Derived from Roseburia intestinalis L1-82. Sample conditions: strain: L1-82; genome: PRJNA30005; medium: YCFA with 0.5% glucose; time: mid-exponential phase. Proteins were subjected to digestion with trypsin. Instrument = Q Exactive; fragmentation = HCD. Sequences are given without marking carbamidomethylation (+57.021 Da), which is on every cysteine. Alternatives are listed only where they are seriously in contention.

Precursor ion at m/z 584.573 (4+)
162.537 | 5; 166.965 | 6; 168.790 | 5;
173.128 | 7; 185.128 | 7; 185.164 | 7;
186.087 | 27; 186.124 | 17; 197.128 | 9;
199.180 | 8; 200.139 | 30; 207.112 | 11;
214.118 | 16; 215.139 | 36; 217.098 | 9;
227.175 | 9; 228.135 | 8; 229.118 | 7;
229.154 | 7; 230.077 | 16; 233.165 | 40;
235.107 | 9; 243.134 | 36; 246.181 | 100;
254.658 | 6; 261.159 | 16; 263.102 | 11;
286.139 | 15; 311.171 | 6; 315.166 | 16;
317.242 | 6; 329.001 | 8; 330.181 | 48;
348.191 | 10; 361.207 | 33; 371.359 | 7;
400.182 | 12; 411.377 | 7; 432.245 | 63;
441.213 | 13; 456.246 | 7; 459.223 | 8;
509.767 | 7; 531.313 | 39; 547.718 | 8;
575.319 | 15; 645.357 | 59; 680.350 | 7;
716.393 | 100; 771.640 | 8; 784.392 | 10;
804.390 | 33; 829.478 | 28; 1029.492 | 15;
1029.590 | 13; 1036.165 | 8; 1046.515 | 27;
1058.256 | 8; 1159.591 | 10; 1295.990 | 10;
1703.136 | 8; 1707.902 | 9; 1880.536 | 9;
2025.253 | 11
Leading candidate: AKDFIDNLEIFSLLANVADVK [near certain]
Elemental formula: C107H171N25O33
Intensity explained: 82%
Backbone bonds with an ion: 14 of 20
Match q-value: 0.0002
Protein: L-methionine gamma-lyase (mgl_2, C7GAZ7)
Observed mass: 2334.263 Da
Order not fixed by the main ion series: A1-K2, F4-I5, D6-N7, L8-E9, S12-L13, V20-K21
Peak annotations:
185.128 → internal LA
186.087 → internal AN
186.124 → internal NV-28
199.180 → internal LL-28
200.139 → b2
207.112 → internal FS-28
214.118 → internal NV
215.139 → internal LE-28
217.098 → internal FS-18
227.175 → internal LL
228.135 → internal NL
229.118 → internal ID
229.154 → y2-17
230.077 → internal DN
233.165 → internal FI-28
235.107 → internal FS
243.134 → internal LE
246.181 → y2
261.159 → internal FI
263.102 → internal DF
286.139 → internal VAD
315.166 → b3
330.181 → internal IFS-18
348.191 → internal IFS
361.207 → y3
400.182 → internal NVAD
432.245 → y4
456.246 → internal IDNL
531.313 → y5
575.319 → b5
645.357 → y6
716.393 → y7
804.390 → b7
829.478 → y8
1029.492 → b9-17
1029.590 → y10
1046.515 → b9
1159.591 → b10